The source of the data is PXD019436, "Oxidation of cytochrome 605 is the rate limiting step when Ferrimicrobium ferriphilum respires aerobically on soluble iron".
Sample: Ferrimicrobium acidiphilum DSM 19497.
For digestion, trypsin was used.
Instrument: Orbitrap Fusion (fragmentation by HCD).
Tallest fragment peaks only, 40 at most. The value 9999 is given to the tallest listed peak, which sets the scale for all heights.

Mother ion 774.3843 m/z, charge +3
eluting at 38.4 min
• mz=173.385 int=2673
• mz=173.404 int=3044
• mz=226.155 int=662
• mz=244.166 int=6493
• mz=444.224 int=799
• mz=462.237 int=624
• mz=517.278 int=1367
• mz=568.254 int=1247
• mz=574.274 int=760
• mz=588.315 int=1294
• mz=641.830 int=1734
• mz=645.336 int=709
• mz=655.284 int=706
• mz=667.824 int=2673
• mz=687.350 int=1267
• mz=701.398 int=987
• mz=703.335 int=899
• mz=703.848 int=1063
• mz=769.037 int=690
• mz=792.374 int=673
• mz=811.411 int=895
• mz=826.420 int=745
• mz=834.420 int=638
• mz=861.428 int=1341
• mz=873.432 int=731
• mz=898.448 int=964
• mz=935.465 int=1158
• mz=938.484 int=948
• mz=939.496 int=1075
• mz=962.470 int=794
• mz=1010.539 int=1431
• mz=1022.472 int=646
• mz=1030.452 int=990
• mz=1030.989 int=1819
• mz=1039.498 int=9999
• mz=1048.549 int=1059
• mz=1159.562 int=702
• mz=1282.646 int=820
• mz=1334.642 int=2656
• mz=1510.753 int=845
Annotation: 226.155: y(2)-H2O, 244.166: y(2), 568.254: internal PHFAD, 574.274: b(5), 687.350: b(6), 703.848: b(12)-NH3 2+, 811.411: y(7), 834.420: b(7), 898.448: y(8), 935.465: b(8), 1030.989: b(18)-NH3 2+, 1039.498: b(18) 2+, 1048.549: b(9), 1159.562: y(10), 1510.753: b(13)
Proposed sequence: KGEC(+57.02)VIFTLNNFSPHFADPK
Confidence: very likely
Modified residues: carbamidomethylation on C4 | Calculated mass: 2320.1310 Da | Precursor mass error: +0.0 ppm | Intensity explained: 49% | Bond coverage: 9 of 19 | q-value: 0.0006 | Protein: Uncharacterized protein (FEAC_27540, A0A0D8FRB9) | Position in protein: 78-97 | Taxon: Ferrimicrobium acidiphilum | Residues whose order the peaks leave open: K1-V5, N11-F12, P14-D18, P19-K20